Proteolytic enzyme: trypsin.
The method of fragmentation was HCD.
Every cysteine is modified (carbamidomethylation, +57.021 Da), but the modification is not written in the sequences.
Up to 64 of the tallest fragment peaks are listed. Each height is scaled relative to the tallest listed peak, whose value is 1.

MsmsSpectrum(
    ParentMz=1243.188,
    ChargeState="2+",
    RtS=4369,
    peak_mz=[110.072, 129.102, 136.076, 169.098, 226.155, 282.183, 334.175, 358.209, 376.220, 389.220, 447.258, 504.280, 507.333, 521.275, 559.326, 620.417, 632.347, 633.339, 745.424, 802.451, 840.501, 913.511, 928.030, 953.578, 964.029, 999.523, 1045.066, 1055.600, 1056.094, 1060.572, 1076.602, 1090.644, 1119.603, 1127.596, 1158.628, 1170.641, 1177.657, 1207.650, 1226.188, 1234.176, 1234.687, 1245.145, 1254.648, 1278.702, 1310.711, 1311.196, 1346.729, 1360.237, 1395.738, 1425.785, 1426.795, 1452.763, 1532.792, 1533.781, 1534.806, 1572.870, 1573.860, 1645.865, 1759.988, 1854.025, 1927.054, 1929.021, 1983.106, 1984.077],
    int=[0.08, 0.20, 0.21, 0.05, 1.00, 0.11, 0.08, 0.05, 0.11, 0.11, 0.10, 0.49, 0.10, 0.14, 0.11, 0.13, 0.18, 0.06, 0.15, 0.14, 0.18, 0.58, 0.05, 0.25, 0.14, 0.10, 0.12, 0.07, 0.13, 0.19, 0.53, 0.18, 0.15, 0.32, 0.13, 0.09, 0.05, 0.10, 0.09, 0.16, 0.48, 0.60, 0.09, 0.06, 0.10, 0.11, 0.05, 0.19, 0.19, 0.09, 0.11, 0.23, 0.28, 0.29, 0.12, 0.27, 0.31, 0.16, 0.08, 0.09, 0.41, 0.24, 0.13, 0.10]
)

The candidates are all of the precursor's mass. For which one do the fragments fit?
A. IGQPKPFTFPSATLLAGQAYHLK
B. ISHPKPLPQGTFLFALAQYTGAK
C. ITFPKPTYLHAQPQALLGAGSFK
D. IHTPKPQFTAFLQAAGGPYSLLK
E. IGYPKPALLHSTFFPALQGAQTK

Select E (IGYPKPALLHSTFFPALQGAQTK). Tally of matched b and y ions: 1 for A, 3 for B, 0 for C, 1 for D and 25 for E.

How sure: 0.99
Fragment annotation: int. PK (226.155); y9 (913.511); y20²⁺ (1076.602); y5 (504.280); precursor-NH3²⁺ (1234.687); y18 (1927.054); b14+i (1573.860); y14 (1532.792); b14 (1572.870); b9 (953.578); imm(Y) (136.076); y1-H2O (129.102); y13 (1395.738); y10 (1060.572); b8 (840.501); b10 (1090.644); y6 (632.347); y15 (1645.865); precursor-H2O²⁺ (1234.176); b21²⁺ (1119.603); y7 (745.424); y18²⁺ (964.029); int. PKPALL (620.417); int. PAL (282.183); b13+i (1426.795); b5 (559.326); y3 (376.220); int. YPK (389.220); y4 (447.258); y11 (1207.650); int. PKPAL (507.333); b13 (1425.785); b17 (1854.025); b3 (334.175); imm(H) (110.072); b12 (1278.702); y3-H2O (358.209); b11 (1177.657); int. PA (169.098)